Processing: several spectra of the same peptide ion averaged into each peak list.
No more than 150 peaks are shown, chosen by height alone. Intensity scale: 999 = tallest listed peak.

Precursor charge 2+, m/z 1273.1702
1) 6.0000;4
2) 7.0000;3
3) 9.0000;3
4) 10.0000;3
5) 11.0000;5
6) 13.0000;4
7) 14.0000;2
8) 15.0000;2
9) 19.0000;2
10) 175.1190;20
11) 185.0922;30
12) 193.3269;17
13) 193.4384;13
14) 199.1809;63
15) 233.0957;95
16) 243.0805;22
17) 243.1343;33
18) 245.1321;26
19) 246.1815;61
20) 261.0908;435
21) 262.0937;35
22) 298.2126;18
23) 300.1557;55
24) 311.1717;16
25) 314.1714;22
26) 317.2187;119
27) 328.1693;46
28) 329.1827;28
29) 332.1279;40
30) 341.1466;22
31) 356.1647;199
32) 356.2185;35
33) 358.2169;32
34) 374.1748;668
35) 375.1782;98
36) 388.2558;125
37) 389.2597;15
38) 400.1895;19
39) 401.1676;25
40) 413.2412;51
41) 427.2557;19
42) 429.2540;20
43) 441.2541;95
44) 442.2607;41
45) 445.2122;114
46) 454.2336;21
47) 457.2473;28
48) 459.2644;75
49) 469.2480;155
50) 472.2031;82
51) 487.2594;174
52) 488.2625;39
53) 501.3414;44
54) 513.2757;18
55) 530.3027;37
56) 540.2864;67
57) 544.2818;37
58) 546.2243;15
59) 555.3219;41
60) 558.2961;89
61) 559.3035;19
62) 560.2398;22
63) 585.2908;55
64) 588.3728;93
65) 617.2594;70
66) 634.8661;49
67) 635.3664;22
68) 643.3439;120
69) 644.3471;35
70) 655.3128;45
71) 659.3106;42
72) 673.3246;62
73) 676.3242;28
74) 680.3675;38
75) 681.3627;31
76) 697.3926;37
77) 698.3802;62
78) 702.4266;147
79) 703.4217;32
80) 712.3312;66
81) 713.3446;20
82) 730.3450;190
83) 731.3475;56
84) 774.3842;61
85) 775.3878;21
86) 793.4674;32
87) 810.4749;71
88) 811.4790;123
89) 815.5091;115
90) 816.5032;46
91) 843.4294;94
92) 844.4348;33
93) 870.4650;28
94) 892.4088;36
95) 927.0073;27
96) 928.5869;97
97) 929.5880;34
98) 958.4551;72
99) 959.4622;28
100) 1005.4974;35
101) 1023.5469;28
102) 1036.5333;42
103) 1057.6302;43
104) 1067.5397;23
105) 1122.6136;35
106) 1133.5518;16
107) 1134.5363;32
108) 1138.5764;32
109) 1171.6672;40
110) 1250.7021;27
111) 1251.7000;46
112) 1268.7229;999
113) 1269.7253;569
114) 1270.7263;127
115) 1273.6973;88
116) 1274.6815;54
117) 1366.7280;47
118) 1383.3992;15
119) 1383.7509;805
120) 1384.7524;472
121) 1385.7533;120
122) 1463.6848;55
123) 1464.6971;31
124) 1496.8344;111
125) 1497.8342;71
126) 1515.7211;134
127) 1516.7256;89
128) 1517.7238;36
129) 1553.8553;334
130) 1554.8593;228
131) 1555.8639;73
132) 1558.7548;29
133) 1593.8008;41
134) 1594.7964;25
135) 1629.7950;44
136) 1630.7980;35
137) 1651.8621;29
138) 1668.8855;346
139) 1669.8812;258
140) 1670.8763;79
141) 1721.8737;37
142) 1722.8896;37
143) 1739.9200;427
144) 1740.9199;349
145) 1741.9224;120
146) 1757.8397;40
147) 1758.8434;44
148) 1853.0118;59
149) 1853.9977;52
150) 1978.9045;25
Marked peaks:
246.1815  y2
317.2187  y3
388.2558  y4
501.3414  y5
588.3728  y6
928.5869  y9
1057.6302  y10
1171.6672  y11
1268.7229  y12
634.8661  y12++
1383.7509  y13
1496.8344  y14
1553.8553  y15
1668.8855  y16
1739.9200  y17
870.4650  y17++
1853.0118  y18
927.0073  y18++
1250.7021  y12-H2O
1251.7000  y12-NH3
1366.7280  y13-NH3
1651.8621  y16-NH3
233.0957  internal-EM-CO
243.0805  internal-EM-H2O
243.1343  internal-EL
245.1321  internal-ML
261.0908  internal-EM
298.2126  internal-LIA
300.1557  internal-IAD
341.1466  internal-PNE
356.1647  internal-EML-H2O
356.2185  internal-ELL
358.2169  internal-MLI
374.1748  internal-EML
401.1676  internal-DGID
413.2412  internal-LIAD
429.2540  internal-MLIA
454.2336  internal-PNEL
487.2594  internal-EMLI
681.3627  internal-PNELLN
262.0937  internal-EM iso1
375.1782  internal-EML iso1
389.2597  y4 iso1
488.2625  internal-EMLI iso1
635.3664  y12++ iso1
929.5880  y9 iso1
1269.7253  y12 iso1
1270.7263  y12 iso2
1384.7524  y13 iso1
1385.7533  y13 iso2
1497.8342  y14 iso1
1554.8593  y15 iso1
1555.8639  y15 iso2
1669.8812  y16 iso1
1670.8763  y16 iso2
1740.9199  y17 iso1
1741.9224  y17 iso2
1853.9977  y18 iso1
Best match: YREMLIADGIDPNELLNSLAAVK - high
Elemental formula: C112H185N29O36S; Cleavages seen: 15 of 22; Species: Escherichia coli; Residues the ladder does not order: Y1-L5, L15-N17, V22-K23

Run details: The origin of the sample is Escherichia coli. Ion dissociation was performed by HCD.